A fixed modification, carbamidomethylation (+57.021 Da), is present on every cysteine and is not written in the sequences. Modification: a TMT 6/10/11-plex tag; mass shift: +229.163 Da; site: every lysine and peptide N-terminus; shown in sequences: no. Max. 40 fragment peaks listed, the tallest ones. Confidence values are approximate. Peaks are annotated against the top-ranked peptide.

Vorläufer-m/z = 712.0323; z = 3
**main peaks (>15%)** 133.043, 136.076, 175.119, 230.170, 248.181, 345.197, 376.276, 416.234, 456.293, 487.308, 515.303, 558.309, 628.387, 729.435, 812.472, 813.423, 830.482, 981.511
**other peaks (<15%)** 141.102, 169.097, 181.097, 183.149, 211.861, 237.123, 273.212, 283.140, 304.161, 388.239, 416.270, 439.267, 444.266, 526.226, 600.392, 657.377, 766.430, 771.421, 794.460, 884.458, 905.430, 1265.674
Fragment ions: {"133.043": "immonium C(cam)", "136.076": "immonium Y", "141.102": "internal PA-CO", "169.097": "internal PA", "175.119": "y1", "230.170": "whole tag", "283.140": "internal PAN", "388.239": "a2", "416.234": "b2", "439.267": "y4-NH3", "456.293": "y4", "487.308": "a3", "515.303": "b3", "526.226": "internal PANNE", "600.392": "a4", "628.387": "b4", "729.435": "b5", "812.472": "b6-H2O", "813.423": "y7", "830.482": "b6", "884.458": "y8", "981.511": "y9"}
Likeliest peptide: GEVITTYCPANNEPIAR
Match confidence: 0.99
Other contenders: -
Calculated mass: 2133.0727 Da | Precursor mass error: +1.1 ppm | Bonds covered: 10 of 16 | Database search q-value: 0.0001 | Protein: Alpha-aminoadipic semialdehyde dehydrogenase (Aldh7a1, Q9DBF1) | Organism: Mus musculus | Measured neutral mass: 2133.075 Da

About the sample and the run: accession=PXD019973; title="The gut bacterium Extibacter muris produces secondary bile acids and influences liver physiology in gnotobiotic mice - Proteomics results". The sample comes from Mus musculus. Conditions of this sample: material: liver. Digestion protease: trypsin. MS instrument: Q Exactive HF.